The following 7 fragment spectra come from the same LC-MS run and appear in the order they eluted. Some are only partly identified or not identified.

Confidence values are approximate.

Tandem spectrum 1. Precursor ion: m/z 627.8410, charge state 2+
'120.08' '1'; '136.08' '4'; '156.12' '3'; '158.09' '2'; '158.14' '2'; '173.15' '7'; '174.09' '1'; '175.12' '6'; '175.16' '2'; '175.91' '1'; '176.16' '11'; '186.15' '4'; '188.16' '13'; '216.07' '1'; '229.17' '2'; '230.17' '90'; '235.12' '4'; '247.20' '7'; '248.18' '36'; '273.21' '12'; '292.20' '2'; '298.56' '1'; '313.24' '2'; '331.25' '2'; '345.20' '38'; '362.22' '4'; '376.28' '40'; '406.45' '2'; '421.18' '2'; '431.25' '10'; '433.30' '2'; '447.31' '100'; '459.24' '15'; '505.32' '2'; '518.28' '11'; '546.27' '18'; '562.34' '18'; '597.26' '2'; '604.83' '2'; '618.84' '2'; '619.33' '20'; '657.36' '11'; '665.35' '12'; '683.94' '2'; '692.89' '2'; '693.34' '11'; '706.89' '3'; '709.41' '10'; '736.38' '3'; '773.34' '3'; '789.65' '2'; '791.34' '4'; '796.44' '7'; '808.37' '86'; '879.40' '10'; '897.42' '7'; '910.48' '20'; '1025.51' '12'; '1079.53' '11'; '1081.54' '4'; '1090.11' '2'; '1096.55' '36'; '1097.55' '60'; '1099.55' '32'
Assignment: (tmt)-DNSFDAK(tmt) (confident)
Intensity explained: 61% | Bonds covered: 6 of 6 | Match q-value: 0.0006 | Precursor neutral mass: 1253.667 Da
Interpreted peaks: 120.08 -> immonium F | 230.17 -> intact tag | 345.20 -> b1 | 376.28 -> y1 | 431.25 -> a2 | 447.31 -> y2 | 459.24 -> b2 | 518.28 -> a3 | 546.27 -> b3 | 562.34 -> y3 | 618.84 -> parent-H2O(2+) | 619.33 -> parent-NH3(2+) | 665.35 -> a4 | 693.34 -> b4 | 709.41 -> y4 | 791.34 -> b5-NH3 | 796.44 -> y5 | 808.37 -> b5 | 879.40 -> b6 | 910.48 -> y6

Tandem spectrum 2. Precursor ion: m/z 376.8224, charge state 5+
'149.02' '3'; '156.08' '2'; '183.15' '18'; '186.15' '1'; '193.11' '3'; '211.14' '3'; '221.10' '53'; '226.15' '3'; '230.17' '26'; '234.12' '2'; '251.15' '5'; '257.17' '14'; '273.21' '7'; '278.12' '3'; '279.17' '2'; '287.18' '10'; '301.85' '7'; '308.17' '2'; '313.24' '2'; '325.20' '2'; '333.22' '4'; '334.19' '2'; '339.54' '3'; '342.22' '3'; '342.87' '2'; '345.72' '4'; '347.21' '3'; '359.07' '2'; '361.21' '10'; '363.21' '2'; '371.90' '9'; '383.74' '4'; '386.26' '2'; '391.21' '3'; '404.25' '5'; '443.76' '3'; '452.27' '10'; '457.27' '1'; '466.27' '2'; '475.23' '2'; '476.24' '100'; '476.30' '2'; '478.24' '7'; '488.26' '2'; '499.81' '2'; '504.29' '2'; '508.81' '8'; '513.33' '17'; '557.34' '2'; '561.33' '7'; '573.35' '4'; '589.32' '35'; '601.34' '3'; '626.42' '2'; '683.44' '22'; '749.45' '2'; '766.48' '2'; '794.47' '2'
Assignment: (tmt)-MDLLPLHM(ox)GLHK(tmt) picked at isotope +1 (likely); alternatively (tmt)-MDLLP(ox)LHMGLHK(tmt) picked at isotope +1 (unlikely)
Precursor neutral mass: 1879.076 Da (M+1 peak)
Interpreted peaks, assuming the first: 183.15 -> internal LP-CO | 211.14 -> internal LP | 230.17 -> intact tag | 251.15 -> internal LH | 257.17 -> y2(2+) | 308.17 -> internal GLH | 333.22 -> a1 | 342.22 -> y4(2+) | 361.21 -> b1 | 476.24 -> b2 | 513.33 -> y2 | 561.33 -> a3 | 589.32 -> b3 | 626.42 -> y3 | 683.44 -> y4 | 766.48 -> y5-CH4SO

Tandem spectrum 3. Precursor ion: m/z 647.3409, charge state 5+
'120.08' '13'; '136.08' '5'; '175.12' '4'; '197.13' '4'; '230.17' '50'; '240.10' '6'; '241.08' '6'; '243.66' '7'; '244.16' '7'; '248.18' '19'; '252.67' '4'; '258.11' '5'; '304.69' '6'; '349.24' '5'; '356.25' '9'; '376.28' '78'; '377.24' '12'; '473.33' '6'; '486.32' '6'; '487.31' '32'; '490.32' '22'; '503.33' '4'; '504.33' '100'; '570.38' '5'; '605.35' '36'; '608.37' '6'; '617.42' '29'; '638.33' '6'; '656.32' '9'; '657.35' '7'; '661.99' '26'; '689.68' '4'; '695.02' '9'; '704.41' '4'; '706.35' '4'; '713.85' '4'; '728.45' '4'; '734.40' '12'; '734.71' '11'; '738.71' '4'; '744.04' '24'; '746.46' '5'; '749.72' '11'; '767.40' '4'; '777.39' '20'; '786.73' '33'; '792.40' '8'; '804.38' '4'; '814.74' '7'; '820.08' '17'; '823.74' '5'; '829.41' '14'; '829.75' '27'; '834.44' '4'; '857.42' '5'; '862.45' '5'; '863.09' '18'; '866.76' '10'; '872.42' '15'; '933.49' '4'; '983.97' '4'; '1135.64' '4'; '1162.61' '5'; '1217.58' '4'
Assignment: (tmt)-FLDEQAIDREHERDVFQQEIQK(tmt) picked at isotope +1 (probable)
Intensity explained: 70% | Bonds covered: 15 of 21 | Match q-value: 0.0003 | Precursor neutral mass: 3231.668 Da (M+1 peak)
Interpreted peaks: 120.08 -> immonium F | 230.17 -> intact tag | 240.10 -> internal EQ-H2O | 244.16 -> y2-NH3(2+) | 252.67 -> y2(2+) | 258.11 -> internal EQ | 349.24 -> a1 | 376.28 -> y1 | 377.24 -> b1 | 486.32 -> y2-H2O | 487.31 -> y2-NH3 | 490.32 -> b2 | 504.33 -> y2 | 605.35 -> b3 | 617.42 -> y3 | 661.99 -> b14(3+) | 695.02 -> b15(3+) | 728.45 -> y4-H2O | 734.40 -> b4 | 744.04 -> b16(3+) | 746.46 -> y4 | 786.73 -> b17(3+) | 792.40 -> b11(2+) | 829.41 -> b18(3+) | 829.75 -> b18(3+) 13C | 862.45 -> b5 | 872.42 -> b19(3+) | 933.49 -> b6 | 983.97 -> b14-NH3(2+)

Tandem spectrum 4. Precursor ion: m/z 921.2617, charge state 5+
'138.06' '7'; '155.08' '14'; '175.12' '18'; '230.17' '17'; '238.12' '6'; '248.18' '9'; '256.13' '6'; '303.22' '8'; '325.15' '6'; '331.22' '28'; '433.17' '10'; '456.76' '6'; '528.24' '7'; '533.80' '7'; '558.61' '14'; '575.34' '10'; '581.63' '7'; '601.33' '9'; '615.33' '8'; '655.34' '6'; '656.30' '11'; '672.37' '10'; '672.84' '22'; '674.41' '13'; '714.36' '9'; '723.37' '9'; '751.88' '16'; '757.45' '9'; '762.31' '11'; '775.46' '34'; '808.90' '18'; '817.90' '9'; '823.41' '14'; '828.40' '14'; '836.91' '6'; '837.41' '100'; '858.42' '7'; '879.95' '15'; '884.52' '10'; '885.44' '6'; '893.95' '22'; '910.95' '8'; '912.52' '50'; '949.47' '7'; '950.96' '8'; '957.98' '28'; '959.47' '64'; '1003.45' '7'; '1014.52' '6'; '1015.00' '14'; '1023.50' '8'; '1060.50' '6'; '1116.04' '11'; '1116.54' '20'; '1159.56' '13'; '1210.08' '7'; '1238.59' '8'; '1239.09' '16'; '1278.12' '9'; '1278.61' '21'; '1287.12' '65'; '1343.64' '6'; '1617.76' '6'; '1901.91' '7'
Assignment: (tmt)-TPFVTHPGYDTGNGIQLPGTSGQQPSVGQQMIFEEHGFRR picked at isotope +2 (confident)
Intensity explained: 86% | Bonds covered: 25 of 39 | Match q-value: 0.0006 | Precursor neutral mass: 4601.272 Da (M+2 peak)
Interpreted peaks: 155.08 -> internal PG | 175.12 -> y1 | 230.17 -> intact tag | 238.12 -> internal PGT-H2O | 256.13 -> internal PGT | 303.22 -> a1 | 331.22 -> b1 | 433.17 -> internal PGYD | 456.76 -> b6(2+) | 528.24 -> internal PGTSGQ | 533.80 -> b8(2+) | 575.34 -> b3 | 615.33 -> b9(2+) | 655.34 -> y5-NH3 | 672.37 -> y5 | 672.84 -> b10(2+) | 674.41 -> b4 | 714.36 -> b11-H2O(2+) | 723.37 -> b11(2+) | 751.88 -> b12(2+) | 757.45 -> b5-H2O | 775.46 -> b5 | 808.90 -> b13(2+) | 817.90 -> y13(2+) | 828.40 -> b14-H2O(2+) | 837.41 -> b14(2+) | 858.42 -> y23(3+) | 884.52 -> a6 | 885.44 -> b15-NH3(2+) | 893.95 -> b15(2+) | 910.95 -> y15(2+) | 912.52 -> b6 | 949.47 -> b16-NH3(2+) | 950.96 -> y16-NH3(2+) | 957.98 -> b16(2+) | 959.47 -> y16(2+) | 1014.52 -> b17(2+) | 1015.00 -> y17-NH3(2+) | 1023.50 -> y17(2+) | 1060.50 -> y8-NH3 | 1116.04 -> y19(2+) | 1116.54 -> y19(2+) 13C | 1159.56 -> y20(2+) | 1210.08 -> y21(2+) | 1238.59 -> y22(2+) | 1239.09 -> y22(2+) 13C | 1278.61 -> y23-NH3(2+) | 1287.12 -> y23(2+) | 1617.76 -> y13-NH3

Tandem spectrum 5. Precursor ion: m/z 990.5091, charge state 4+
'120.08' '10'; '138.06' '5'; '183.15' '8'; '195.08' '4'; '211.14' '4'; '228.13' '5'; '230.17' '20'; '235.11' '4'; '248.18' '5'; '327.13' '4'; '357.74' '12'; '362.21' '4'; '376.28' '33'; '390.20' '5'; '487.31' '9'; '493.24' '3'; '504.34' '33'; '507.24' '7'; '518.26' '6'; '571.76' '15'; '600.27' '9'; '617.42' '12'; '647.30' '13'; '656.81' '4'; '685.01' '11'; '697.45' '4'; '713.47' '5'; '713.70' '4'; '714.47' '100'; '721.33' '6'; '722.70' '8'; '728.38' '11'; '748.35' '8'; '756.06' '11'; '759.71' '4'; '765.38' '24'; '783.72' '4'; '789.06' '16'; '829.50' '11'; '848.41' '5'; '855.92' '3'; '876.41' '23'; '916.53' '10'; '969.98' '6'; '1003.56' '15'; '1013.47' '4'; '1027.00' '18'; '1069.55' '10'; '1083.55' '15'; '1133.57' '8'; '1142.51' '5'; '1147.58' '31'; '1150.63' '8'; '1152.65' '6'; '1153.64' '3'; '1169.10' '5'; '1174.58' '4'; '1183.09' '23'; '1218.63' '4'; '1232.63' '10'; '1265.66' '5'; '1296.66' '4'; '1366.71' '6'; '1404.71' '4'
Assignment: (tmt)-C(cam)GAETQHEGLELRVENLQAVQTDFSSDPLQK(tmt) picked at isotope +1 (confident)
Intensity explained: 86% | Bonds covered: 27 of 30 | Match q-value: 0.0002 | Precursor neutral mass: 3958.007 Da (M+1 peak)
Interpreted peaks: 120.08 -> immonium F | 183.15 -> internal PL-CO | 211.14 -> internal PL | 228.13 -> internal NL | 230.17 -> intact tag | 235.11 -> internal FS | 357.74 -> y4(2+) | 362.21 -> a1 | 376.28 -> y1 | 390.20 -> b1 | 487.31 -> y2-NH3 | 504.34 -> y2 | 507.24 -> b7(2+) | 518.26 -> b3 | 571.76 -> b8(2+) | 600.27 -> b9(2+) | 617.42 -> y3 | 647.30 -> b4 | 656.81 -> b10(2+) | 685.01 -> b16(3+) | 697.45 -> y4-NH3 | 714.47 -> y4 | 721.33 -> b11(2+) | 722.70 -> b17(3+) | 748.35 -> b5 | 765.38 -> b18(3+) | 789.06 -> b19(3+) | 829.50 -> y5 | 848.41 -> a6 | 855.92 -> b13(2+) | 876.41 -> b6 | 916.53 -> y6 | 969.98 -> b15(2+) | 1003.56 -> y7 | 1013.47 -> b7 | 1027.00 -> b16(2+) | 1083.55 -> b17(2+) | 1142.51 -> b8 | 1147.58 -> b18(2+) | 1150.63 -> y8 | 1174.58 -> b19-NH3(2+) | 1183.09 -> b19(2+) | 1232.63 -> b20(2+) | 1265.66 -> y9 | 1296.66 -> b21(2+) | 1366.71 -> y10

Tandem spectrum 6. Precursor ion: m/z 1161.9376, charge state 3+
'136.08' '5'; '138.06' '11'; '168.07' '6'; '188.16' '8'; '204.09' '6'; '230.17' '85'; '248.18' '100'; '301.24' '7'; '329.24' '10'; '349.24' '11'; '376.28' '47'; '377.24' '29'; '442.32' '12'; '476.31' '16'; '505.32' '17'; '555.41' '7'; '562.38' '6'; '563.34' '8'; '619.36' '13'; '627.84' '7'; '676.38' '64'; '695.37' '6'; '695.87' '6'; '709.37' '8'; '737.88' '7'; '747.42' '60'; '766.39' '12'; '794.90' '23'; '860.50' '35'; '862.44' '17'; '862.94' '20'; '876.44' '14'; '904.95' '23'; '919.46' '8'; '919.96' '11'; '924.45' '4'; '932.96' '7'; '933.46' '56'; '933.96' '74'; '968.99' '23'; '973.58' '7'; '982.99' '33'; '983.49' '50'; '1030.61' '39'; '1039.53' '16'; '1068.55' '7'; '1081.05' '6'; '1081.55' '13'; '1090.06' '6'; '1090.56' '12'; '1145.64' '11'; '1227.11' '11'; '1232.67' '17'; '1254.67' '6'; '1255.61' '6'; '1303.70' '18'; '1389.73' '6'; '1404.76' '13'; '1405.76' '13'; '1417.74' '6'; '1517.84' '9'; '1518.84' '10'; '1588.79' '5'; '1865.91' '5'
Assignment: none found
Precursor neutral mass: 3482.791 Da

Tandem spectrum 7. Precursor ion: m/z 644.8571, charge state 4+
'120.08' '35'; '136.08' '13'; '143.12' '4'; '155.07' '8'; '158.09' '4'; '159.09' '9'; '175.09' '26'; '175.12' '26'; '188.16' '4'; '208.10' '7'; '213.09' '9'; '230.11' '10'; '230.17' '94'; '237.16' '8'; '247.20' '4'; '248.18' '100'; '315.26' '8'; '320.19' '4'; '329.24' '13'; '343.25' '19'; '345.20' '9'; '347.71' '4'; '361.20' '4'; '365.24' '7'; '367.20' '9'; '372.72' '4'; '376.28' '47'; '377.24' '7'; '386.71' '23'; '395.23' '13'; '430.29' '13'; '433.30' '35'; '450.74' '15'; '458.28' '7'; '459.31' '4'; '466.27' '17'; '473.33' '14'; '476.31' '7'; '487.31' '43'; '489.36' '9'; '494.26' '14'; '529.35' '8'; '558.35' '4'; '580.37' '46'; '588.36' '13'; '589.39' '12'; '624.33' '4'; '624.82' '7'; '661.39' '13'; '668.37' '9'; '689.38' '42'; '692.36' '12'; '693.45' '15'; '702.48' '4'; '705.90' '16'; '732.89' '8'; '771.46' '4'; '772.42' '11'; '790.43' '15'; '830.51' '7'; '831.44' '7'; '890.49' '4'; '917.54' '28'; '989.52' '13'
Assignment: (tmt)-ISGW(ox)TQALPDM(ox)VVSHLFGK(tmt) (likely); alternatively (tmt)-ISGW(ox)TQALP(ox)DMVVSHLFGK(tmt) (unlikely)
Precursor neutral mass: 2575.399 Da
Interpreted peaks, assuming the first: 120.08 -> immonium F | 159.09 -> immonium W | 230.17 -> intact tag | 315.26 -> a1 | 343.25 -> b1 | 376.28 -> y1 | 430.29 -> b2 | 433.30 -> y2 | 459.31 -> a3 | 487.31 -> b3 | 558.35 -> y8(2+) | 580.37 -> y3 | 661.39 -> a4 | 689.38 -> b4 | 693.45 -> y4 | 772.42 -> b5-H2O | 790.43 -> b5 | 830.51 -> y5 | 917.54 -> y6 | 989.52 -> b7

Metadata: The sample derives from Homo sapiens. Conditions of this sample: material: lung tissue; clinical group: never-smoker lung adenocarcinoma without EGFR or ALK alteration; extract: tryptic peptides, high-pH reversed-phase fraction, global proteome; fraction: 2. Protease used: trypsin. For these measurements the instrument was Q Exactive and fragmentation was done by HCD.